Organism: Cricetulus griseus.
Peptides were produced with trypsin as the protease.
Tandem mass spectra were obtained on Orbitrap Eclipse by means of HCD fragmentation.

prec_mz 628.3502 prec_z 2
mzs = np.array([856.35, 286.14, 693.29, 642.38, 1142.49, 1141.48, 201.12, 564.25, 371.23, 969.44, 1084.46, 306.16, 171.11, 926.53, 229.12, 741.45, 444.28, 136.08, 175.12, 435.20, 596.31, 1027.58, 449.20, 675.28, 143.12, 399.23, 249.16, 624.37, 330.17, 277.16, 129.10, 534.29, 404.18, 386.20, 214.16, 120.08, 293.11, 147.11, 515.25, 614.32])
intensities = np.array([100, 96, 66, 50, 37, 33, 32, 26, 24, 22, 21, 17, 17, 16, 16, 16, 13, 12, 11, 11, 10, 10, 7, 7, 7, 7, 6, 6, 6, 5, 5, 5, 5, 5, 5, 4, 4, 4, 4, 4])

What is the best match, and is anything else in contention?
DLTGQVPTPTVK [very high, 99%]

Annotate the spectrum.
m/z 147.11: y_1
m/z 444.28: y_4
m/z 642.38: y_6
m/z 741.45: y_7
m/z 371.23: y_7 2+
m/z 926.53: y_9
m/z 1027.58: y_10
m/z 229.12: b_2
m/z 330.17: b_3
m/z 515.25: b_5
m/z 614.32: b_6
m/z 129.10: y_1-H2O
m/z 624.37: y_6-H2O
m/z 596.31: b_6-H2O
m/z 201.12: a_2
m/z 386.20: int. TGQV
Probably mixed in: LGDLYEEEMR, 2+, precursor 627.79. Ions: b_2 171.11, y_1 175.12, b_3 286.14, y_2 306.16, b_4 399.23, y_3 435.20, y_4 564.25, y_5 693.29, y_6 856.35, y_7 969.44, y_8 1084.46, y_9 1141.48